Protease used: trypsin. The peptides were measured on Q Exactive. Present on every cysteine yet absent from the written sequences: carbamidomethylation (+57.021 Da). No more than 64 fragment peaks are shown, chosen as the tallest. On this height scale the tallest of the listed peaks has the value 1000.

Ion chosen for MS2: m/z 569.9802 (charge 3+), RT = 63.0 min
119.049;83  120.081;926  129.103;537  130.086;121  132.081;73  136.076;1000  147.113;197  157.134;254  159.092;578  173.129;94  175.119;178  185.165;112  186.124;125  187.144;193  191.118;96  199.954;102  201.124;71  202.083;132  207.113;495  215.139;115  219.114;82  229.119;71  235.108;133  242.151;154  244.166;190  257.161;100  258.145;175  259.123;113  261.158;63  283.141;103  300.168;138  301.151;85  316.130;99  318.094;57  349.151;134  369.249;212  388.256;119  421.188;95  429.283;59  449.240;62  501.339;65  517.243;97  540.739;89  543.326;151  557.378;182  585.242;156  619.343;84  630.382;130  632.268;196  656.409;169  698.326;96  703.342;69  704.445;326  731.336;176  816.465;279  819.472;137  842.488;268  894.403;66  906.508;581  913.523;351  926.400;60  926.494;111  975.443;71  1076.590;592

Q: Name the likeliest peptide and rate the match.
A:
  IAFSNVYAWLNGKPK (confidence 99%)

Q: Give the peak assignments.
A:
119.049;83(unknown)  120.081;926(Imm-F)  129.103;537(y1-H2O)  130.086;121(y1-NH3)  132.081;73(unknown)  136.076;1000(Imm-Y)  147.113;197(y1)  157.134;254(a2)  159.092;578(Imm-W)  173.129;94(unknown)  175.119;178(unknown)  185.165;112(unknown)  186.124;125(unknown)  187.144;193(unknown)  191.118;96(unknown)  199.954;102(unknown)  201.124;71(unknown)  202.083;132(unknown)  207.113;495(unknown)  215.139;115(unknown)  219.114;82(unknown)  229.119;71(unknown)  235.108;133(unknown)  242.151;154(unknown)  244.166;190(y2)  257.161;100(unknown)  258.145;175(unknown)  259.123;113(unknown)  261.158;63(unknown)  283.141;103(internal SNV-H2O)  300.168;138(internal NGK)  301.151;85(internal SNV)  316.130;99(unknown)  318.094;57(unknown)  349.151;134(internal FSN)  369.249;212(unknown)  388.256;119(unknown)  421.188;95(internal YAW)  429.283;59(y4)  449.240;62(unknown)  501.339;65(unknown)  517.243;97(unknown)  540.739;89(unknown)  543.326;151(y5)  557.378;182(unknown)  585.242;156(unknown)  619.343;84(unknown)  630.382;130(unknown)  632.268;196(unknown)  656.409;169(y6)  698.326;96(unknown)  703.342;69(unknown)  704.445;326(unknown)  731.336;176(unknown)  816.465;279(unknown)  819.472;137(unknown)  842.488;268(y7)  894.403;66(unknown)  906.508;581(unknown)  913.523;351(y8)  926.400;60(unknown)  926.494;111(unknown)  975.443;71(unknown)  1076.590;592(y9)
Looks chimeric with: KWSDDVYWEILQK, charge 3, m/z 570.62; its peaks: 388.256 [y3], 501.339 [y4], 517.243 [b4], 630.382 [y5], 632.268 [b5], 731.336 [b6], 816.465 [y6], 894.403 [b7]